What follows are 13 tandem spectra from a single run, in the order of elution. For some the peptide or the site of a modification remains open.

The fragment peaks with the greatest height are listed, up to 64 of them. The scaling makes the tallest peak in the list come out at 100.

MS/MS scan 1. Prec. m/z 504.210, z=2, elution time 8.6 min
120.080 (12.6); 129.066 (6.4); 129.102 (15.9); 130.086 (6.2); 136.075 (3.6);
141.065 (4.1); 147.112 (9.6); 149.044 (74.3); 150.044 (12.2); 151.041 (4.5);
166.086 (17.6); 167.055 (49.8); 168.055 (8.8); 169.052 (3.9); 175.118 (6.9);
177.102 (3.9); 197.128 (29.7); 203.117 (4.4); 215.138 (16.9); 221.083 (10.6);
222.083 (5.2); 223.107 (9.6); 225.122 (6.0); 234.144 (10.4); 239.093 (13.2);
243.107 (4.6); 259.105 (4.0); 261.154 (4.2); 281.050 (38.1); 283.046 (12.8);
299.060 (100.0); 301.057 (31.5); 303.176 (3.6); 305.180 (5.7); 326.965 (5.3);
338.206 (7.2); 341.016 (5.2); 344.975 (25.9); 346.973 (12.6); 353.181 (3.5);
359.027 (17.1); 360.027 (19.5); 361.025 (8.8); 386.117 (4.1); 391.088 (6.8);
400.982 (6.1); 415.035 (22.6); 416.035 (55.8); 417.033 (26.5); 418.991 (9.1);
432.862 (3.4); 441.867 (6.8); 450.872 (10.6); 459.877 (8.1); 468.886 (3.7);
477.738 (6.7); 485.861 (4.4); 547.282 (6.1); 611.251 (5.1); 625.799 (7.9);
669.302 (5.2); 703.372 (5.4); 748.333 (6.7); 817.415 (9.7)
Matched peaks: y1 +F (166.09), y2 +G (223.11), b7 (611.25), Imm-F (120.08)
Leading candidate: HGSGSGQSSGF
P(correct): 0.45
Also possible: -

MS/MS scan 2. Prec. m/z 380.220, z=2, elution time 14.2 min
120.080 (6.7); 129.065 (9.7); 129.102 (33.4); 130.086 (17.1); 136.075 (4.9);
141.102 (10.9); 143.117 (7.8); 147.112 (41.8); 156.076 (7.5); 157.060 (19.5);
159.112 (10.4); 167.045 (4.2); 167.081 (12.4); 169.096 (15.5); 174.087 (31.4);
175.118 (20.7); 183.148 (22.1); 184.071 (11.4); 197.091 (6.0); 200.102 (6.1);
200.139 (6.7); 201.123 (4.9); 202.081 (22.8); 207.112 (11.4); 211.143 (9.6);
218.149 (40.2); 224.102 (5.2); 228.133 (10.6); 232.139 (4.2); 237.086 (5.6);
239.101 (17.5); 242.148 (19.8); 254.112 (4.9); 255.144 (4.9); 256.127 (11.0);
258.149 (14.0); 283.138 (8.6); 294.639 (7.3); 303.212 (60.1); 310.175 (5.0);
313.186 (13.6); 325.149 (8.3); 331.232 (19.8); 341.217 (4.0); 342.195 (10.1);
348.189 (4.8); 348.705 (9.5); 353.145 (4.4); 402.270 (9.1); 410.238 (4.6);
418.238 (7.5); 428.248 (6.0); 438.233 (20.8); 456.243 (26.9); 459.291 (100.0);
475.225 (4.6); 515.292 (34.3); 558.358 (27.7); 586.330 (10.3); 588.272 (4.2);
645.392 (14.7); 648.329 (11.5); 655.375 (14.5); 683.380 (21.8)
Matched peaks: y1 +K (147.11), y2 +A (218.15), y3 +L (331.23), y4 +A (402.27), y5 +G (459.29), y6 +V (558.36), y7 +S (645.39), b2 +NS (202.08), y1-H2O (129.10), y1-NH3 (130.09), y2-H2O (200.14), y2-NH3 (201.12), b2-H2O (184.07), b3-H2O (283.14), a2 (174.09), internal VGA (228.13), internal GAL (242.15), internal GALA (313.19), internal VGAL (341.22)
Leading candidate: NSVGALAK
P(correct): 0.99
Also possible: -
Share of listed intensity explained: 45%

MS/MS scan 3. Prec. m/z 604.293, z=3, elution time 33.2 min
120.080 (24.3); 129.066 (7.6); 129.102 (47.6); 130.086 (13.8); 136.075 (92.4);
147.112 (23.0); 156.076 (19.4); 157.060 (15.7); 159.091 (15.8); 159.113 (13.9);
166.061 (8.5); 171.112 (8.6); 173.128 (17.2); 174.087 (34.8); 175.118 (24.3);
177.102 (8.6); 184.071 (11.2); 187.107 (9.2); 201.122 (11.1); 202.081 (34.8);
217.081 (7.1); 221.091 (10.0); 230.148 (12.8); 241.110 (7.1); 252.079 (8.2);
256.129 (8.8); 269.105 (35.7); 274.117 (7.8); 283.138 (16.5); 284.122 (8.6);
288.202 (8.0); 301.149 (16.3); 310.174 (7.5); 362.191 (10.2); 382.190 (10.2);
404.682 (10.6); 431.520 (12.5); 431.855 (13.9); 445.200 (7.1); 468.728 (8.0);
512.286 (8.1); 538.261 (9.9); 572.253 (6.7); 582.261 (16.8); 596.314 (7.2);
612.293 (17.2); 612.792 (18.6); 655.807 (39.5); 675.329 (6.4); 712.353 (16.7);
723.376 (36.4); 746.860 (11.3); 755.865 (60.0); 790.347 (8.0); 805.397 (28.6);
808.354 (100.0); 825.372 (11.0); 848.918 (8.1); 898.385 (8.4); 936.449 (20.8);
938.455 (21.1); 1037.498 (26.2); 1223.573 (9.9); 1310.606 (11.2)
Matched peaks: y1 +K (147.11), y5 (445.20), y6 +H (582.26), y8 +PE (808.35), y8++ (404.68), y9 +K (936.45), y9++ (468.73), y10 +T (1037.50), y11 +W (1223.57), y11++ (612.29), y12 +S (1310.61), y12++ (655.81), y13++ +L (712.35), y14++ +S (755.87), y15++ +V (805.40), y16++ +S (848.92), b2 +NS (202.08), b3 +V (301.15), y1-H2O (129.10), y1-NH3 (130.09), y8-H2O (790.35), y14-H2O++ (746.86), b2-H2O (184.07), b3-H2O (283.14), b3-NH3 (284.12), b12-NH3++ (675.33), a2 (174.09), internal SV-CO (159.11), internal SL-CO (173.13), internal SV (187.11), internal SL (201.12), internal TK (230.15), internal SW (274.12), Imm-W (159.09), y11++ M+1 (612.79)
Leading candidate: NSVSLSWTKPEHD(-h2o)GGSK
P(correct): 0.55
Also possible: NSVSLSWTKPEHDGGS(-h2o)K (0.30)

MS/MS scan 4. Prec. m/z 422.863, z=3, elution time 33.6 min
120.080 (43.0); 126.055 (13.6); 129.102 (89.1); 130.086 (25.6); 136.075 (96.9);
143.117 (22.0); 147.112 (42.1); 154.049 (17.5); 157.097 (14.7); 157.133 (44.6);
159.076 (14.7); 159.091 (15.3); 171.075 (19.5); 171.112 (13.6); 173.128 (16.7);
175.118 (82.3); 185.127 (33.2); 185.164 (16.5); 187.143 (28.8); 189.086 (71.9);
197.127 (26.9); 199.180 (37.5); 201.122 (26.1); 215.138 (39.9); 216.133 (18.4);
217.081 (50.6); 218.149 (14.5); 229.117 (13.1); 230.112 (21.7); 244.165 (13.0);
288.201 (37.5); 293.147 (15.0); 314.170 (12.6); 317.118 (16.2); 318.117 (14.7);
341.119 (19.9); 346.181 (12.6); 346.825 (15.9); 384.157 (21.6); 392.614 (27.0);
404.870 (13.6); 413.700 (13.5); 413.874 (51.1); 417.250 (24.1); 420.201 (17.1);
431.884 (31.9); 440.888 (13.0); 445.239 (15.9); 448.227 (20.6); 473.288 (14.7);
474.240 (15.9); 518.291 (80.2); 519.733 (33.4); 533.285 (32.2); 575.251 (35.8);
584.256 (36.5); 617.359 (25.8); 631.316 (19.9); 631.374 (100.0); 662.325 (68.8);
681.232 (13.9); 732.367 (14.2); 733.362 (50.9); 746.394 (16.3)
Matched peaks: y1 +R (175.12), y3 +GN (346.18), y4 +Q (474.24), y9++ (519.73), y9+++ (346.83), y10++ +E (584.26), b2 +VE (229.12), y10-H2O++ (575.25), a2 (201.12)
Leading candidate: VEIIANDQGNR and a potassium ion in place of a proton (+37.956 Da), position not fixed by the fragments
P(correct): 0.35
Also possible: -

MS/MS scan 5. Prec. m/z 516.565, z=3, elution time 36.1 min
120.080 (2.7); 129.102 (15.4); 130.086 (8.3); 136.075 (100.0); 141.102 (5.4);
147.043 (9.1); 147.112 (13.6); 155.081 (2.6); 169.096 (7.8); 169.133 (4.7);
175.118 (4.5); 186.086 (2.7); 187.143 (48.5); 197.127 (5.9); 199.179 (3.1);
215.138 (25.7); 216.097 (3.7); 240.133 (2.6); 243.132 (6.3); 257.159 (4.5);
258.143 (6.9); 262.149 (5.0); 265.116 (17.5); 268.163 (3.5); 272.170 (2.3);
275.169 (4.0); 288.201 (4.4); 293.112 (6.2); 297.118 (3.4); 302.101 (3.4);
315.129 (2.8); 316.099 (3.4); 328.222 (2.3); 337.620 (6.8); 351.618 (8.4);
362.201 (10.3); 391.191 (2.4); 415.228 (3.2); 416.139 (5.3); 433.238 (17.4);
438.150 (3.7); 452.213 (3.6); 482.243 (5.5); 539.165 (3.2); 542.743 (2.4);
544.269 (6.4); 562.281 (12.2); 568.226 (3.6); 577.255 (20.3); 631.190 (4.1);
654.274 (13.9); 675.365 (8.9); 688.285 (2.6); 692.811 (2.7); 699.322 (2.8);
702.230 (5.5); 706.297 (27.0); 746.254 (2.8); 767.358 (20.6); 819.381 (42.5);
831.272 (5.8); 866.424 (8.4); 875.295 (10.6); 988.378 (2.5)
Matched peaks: y1 +K (147.11), y2 +Q (275.17), y3 +S (362.20), y4 +A (433.24), y5 +E (562.28), y6 +L (675.37), y12++ (692.81), b2 +YE (293.11), y1-H2O (129.10), y1-NH3 (130.09), y2-H2O (257.16), y2-NH3 (258.14), y4-H2O (415.23), y5-H2O (544.27), a2 (265.12), Imm-Y (136.08)
Leading candidate: YEETQAELEASQK, carrying a sodium ion in place of a proton (+21.982 Da) at an undetermined site
P(correct): 0.90
Also possible: -
Source protein: Myosin-4 (Myh4, Q5SX39)

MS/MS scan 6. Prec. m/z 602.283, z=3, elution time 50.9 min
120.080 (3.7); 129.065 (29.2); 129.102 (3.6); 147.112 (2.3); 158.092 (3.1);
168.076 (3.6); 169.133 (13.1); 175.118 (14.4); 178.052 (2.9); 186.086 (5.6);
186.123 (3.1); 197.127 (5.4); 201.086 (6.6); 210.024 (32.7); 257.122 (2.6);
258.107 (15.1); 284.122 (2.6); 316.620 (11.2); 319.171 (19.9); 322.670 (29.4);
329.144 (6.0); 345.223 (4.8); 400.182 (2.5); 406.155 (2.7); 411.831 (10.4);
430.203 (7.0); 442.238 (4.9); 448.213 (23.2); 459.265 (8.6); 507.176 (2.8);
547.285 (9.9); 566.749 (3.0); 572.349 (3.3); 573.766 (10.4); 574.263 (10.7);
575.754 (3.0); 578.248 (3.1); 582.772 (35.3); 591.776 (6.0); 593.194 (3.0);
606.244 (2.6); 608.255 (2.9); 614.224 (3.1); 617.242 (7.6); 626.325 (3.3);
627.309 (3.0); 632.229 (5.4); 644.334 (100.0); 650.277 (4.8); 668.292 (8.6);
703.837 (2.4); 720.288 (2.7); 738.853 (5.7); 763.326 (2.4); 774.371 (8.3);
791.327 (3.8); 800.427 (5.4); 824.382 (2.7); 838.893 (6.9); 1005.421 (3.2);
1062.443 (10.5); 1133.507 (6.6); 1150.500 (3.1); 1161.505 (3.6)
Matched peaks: y1 +R (175.12), y3 +GS (319.17), y4 +E (448.21), y5 +V (547.29), y6 +P (644.33), y6++ (322.67), y8 +GV (800.43), y15++ (738.85), y16++ +A (774.37), y17++ +E (838.89), b2 +GA (129.07), b3 +E (258.11), b4 +A (329.14), b5 +A (400.18), b11 (1005.42), b12 +G (1062.44), b13 +V (1161.51), y1-NH3 (158.09), y4-H2O (430.20), y6-H2O (626.33), y6-NH3 (627.31), a13 (1133.51), internal VP-CO (169.13), internal AN (186.09), internal VP (197.13), internal AE (201.09), internal AAN (257.12)
Leading candidate: GAEAANVTGPDGVPVEGSR with a sodium ion in place of a proton (+21.982 Da); the site is not settled
P(correct): 0.90
Also possible: -

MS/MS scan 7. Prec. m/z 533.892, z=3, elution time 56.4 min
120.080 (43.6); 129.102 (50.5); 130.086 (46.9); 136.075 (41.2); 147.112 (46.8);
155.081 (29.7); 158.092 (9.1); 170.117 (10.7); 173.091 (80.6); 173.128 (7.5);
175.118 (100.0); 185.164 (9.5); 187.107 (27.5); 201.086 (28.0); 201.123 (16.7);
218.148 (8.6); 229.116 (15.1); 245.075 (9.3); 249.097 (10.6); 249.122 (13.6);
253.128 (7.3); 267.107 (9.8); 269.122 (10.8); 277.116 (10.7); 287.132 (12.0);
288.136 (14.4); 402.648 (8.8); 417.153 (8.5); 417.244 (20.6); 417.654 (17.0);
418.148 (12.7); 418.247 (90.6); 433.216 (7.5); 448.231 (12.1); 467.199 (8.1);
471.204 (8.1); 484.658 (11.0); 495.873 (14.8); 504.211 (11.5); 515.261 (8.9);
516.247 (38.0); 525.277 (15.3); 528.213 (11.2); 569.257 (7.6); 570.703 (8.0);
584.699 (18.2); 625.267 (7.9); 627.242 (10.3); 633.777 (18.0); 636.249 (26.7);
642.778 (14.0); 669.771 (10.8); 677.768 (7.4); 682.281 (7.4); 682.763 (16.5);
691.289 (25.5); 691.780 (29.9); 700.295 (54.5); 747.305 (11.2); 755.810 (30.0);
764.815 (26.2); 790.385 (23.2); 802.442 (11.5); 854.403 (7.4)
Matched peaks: y1 +K (147.11), y2 +A (218.15), y11++ (642.78), y12++ +D (700.30), y12+++ (467.20), y13++ +E (764.82), b2 +AE (201.09), y1-H2O (129.10), y1-NH3 (130.09), y2-NH3 (201.12), y10-H2O++ (569.26), y11-H2O++ (633.78), y12-H2O++ (691.29), y12-NH3++ (691.78), y13-H2O++ (755.81), a2 (173.09), precursor-NH3+++ (528.21)
Leading candidate: AEDEEEINAELTAK with a calcium ion in place of two protons (+37.947 Da); the site is not settled
P(correct): 0.40
Also possible: -

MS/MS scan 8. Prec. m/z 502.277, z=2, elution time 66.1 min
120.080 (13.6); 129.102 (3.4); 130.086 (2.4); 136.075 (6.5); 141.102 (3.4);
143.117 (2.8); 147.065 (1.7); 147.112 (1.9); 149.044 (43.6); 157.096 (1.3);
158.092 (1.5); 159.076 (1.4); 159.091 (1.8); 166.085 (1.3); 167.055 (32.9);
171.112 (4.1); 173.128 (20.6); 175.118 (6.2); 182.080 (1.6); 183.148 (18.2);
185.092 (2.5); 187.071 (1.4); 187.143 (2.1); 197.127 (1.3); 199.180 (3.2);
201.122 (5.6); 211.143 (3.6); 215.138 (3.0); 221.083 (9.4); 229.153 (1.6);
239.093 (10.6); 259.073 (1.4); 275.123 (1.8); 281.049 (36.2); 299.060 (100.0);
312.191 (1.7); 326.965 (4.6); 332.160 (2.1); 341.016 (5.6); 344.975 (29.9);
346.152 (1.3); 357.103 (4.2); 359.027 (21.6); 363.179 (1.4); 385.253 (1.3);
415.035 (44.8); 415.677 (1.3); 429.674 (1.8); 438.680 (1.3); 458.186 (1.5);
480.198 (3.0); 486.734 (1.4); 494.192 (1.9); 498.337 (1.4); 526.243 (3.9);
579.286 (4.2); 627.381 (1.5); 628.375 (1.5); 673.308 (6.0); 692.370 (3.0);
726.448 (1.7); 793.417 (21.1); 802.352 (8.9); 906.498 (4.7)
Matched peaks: y1 +R (175.12), y4 +FQE (579.29), y5 +I (692.37), y6 +T (793.42), y7 +I (906.50), b2 +PI (211.14), b3 +T (312.19), y1-NH3 (158.09), a2 (183.15), Imm-F (120.08)
Leading candidate: PITIFQER
P(correct): 0.75
Also possible: -

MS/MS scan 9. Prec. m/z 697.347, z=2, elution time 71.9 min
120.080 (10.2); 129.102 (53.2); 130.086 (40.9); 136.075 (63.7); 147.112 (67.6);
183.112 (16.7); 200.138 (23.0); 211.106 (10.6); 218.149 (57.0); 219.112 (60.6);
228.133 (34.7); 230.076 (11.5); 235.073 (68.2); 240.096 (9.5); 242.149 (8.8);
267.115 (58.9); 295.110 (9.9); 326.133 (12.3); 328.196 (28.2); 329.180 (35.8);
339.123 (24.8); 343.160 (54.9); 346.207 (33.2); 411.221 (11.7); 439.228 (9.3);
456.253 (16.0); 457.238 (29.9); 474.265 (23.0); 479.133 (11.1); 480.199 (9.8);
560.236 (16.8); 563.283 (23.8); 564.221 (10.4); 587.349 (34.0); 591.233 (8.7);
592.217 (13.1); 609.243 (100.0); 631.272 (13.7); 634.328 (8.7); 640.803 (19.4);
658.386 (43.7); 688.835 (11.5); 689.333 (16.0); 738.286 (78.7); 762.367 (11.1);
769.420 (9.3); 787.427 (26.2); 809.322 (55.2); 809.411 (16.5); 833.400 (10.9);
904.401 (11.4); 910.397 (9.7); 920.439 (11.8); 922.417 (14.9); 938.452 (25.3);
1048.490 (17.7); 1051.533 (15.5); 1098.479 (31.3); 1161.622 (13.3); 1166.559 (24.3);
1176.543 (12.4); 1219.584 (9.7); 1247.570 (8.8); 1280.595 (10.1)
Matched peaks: y1 +K (147.11), y2 +A (218.15), y3 +Q (346.21), y4 +Q (474.27), y5 +L (587.35), y6 +A (658.39), y7 +E (787.43), y8 +E(na) (938.45), y9 +L (1051.53), y10 +D (1166.56), y11 +N (1280.60), y11++ (640.80), b2 +LN (228.13), b3 +D (343.16), b9 (1048.49), b10 +Q (1176.54), y1-H2O (129.10), y1-NH3 (130.09), y3-H2O (328.20), y3-NH3 (329.18), y4-H2O (456.25), y4-NH3 (457.24), y7-H2O (769.42), b2-NH3 (211.11), b3-NH3 (326.13), a2 (200.14), precursor-NH3++ (688.84), internal ND (230.08), internal LQ (242.15), precursor-NH3++ M+1 (689.33)
Leading candidate: LNDLEEALQQAK, carrying a sodium ion in place of a proton (+21.982 Da) at an undetermined site
P(correct): 0.90
Also possible: -
Source protein: Keratin, type II cytoskeletal 2 epidermal (KRT2, P35908)

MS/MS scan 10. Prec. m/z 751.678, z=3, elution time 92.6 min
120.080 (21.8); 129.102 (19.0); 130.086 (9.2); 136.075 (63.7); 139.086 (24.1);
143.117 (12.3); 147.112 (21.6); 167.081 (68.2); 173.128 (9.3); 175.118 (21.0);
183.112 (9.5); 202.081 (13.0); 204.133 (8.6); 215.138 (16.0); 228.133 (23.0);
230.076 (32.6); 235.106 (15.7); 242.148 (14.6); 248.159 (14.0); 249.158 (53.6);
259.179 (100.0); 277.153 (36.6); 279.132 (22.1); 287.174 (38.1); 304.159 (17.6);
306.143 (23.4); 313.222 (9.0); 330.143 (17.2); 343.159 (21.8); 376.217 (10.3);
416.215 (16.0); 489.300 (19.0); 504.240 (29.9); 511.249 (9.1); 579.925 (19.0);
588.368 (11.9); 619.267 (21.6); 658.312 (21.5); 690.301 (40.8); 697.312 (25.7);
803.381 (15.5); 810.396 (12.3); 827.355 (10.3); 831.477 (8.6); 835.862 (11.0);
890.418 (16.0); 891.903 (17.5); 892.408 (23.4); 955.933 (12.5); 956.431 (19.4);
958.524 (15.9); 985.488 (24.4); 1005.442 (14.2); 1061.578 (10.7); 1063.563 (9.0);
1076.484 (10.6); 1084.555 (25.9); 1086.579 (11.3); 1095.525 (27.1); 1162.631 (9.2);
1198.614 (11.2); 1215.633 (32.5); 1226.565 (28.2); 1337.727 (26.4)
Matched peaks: y1 +R (175.12), y2 +E (304.16), y4 +AE (504.24), y5 +D (619.27), y6 +A (690.30), y7 +L (803.38), y8 +S (890.42), y9 +D (1005.44), y10 +A (1076.48), y16++ (891.90), y17++ +Q (955.93), b2 +ND (230.08), b3 +L (343.16), a2 (202.08), y16++ M+1 (892.41), y17++ M+1 (956.43)
Leading candidate: NDLQLQVQSEADSLADAEER + a sodium ion in place of a proton (+21.982 Da) (site open)
P(correct): 0.90
Also possible: -

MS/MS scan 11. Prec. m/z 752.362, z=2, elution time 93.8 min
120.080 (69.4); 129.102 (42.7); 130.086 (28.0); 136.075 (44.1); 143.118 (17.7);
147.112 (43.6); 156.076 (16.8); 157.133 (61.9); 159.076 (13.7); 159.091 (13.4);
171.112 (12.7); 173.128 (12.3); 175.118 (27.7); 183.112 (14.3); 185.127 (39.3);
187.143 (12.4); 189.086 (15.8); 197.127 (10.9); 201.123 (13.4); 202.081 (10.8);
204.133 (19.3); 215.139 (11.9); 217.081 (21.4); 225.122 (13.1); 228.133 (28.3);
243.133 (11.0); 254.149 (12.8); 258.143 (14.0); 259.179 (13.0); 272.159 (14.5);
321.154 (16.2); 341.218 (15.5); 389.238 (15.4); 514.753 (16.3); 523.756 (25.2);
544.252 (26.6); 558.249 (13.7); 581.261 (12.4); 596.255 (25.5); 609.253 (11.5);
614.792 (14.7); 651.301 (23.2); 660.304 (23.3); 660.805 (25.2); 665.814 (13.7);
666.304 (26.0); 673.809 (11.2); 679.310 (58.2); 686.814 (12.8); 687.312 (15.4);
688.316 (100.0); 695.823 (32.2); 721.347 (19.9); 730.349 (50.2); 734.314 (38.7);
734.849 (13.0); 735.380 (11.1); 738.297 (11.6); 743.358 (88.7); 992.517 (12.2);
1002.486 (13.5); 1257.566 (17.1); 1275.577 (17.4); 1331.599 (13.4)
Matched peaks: y1 +K (147.11), y3 +LE (389.24), y8++ (523.76), y9++ +D (581.26), y11++ +SA (660.30), y12++ +A (695.82), b2 +LA (185.13), b3 +S (272.16), b7 (738.30), y1-H2O (129.10), y1-NH3 (130.09), y2-H2O (258.14), y8-H2O++ (514.75), y11-H2O++ (651.30), y12-H2O++ (686.81), y12-NH3++ (687.31), b3-H2O (254.15), a2 (157.13), precursor-H2O++ (743.36), Imm-Y (136.08), y11++ M+1 (660.81)
Leading candidate: LASADIETYLLEK, carrying a calcium ion in place of two protons (+37.947 Da) at an undetermined site
P(correct): 0.90
Also possible: -

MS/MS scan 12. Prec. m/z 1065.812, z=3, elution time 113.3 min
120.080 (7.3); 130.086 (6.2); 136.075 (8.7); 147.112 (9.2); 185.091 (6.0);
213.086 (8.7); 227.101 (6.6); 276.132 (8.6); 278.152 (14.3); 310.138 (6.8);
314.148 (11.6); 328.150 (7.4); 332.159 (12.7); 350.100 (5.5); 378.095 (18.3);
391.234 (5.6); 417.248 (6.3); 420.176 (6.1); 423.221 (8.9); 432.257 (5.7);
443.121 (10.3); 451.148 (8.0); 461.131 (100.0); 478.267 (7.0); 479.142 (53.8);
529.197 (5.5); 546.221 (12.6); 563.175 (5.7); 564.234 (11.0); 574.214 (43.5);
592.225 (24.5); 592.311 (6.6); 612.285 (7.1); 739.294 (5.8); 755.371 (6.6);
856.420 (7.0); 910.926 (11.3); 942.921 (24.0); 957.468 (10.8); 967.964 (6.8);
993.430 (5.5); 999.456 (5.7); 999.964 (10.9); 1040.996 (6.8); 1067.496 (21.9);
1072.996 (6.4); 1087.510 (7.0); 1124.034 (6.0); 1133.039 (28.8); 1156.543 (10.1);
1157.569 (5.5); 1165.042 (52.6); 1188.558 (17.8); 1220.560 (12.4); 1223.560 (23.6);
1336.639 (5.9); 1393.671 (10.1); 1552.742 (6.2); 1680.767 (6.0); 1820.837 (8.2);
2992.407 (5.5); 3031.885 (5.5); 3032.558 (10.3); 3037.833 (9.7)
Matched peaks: y1 +K (147.11), y2 +M (278.15), y3 +I (391.23), y4 +S (478.27), y5 +N (592.31), y6 +Y (755.37), y7 +T (856.42), y8 +T (957.47), y10 +HE (1223.56), y10++ (612.29), y11 +I (1336.64), y12 +G (1393.67), y15 +ESA (1680.77), y17++ +GM(ox) (942.92), y18++ +I (999.46), y19++ +F (1073.00), y21++ +PS (1165.04), b3 +C(triox)PE (378.10), b4 +T (479.14), b5 +L (592.23), b6 +F (739.29), y1-NH3 (130.09), y17-CH4SO (1820.84), y17-CH4SO++ (910.93), y19-CH4SO++ (1041.00), y21-CH4SO++ (1133.04), y22-NH3++ (1220.56), b4-H2O (461.13), b5-H2O (574.21), a3 (350.10), a4 (451.15), a5 (564.23), internal PS (185.09), internal PE (227.10), internal FQ (276.13), internal PET-H2O (310.14), internal PSF-H2O (314.15), internal PET (328.15), internal PSF (332.16), Imm-F (120.08), Imm-Y (136.08), y18++ M+1 (999.96)
Leading candidate: C(triox)PETLFQPSFIGM(ox)ESAGIHETTYNSIMK
P(correct): 0.85
Also possible: -
Share of listed intensity explained: 77%

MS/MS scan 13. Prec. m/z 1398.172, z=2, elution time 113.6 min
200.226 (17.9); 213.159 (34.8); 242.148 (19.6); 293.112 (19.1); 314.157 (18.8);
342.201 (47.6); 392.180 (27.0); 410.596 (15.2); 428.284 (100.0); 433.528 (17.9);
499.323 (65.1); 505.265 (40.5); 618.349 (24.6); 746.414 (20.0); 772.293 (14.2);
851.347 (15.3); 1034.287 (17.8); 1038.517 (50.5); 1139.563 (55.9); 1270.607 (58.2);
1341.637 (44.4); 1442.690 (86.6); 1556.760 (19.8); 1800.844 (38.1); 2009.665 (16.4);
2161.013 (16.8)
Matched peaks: y4 (428.28), y5 +A (499.32), y11 (1038.52), y12 +T (1139.56), y13 +M (1270.61), y14 +A (1341.64), y15 +T (1442.69), b2 +IV (213.16), b3 +E (342.20), b4 +Y (505.27), b5 +L (618.35), internal LQ (242.15), internal EY (293.11), internal VEY (392.18)
Leading candidate: IVEYLQSYDEITAMTGD(-h2o)GVNDAPALK
P(correct): 0.20
Also possible: IVEYLQSYDEITAMTGDGVND(-h2o)APALK (0.20)

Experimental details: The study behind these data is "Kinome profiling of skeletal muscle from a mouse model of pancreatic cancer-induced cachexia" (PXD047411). The specimen is from Mus musculus. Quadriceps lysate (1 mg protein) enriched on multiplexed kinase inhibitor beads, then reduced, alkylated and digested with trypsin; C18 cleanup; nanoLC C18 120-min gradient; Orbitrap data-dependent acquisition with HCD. Digestion of the proteins employed trypsin. Precursors were fragmented using HCD; instrument: Q Exactive HF.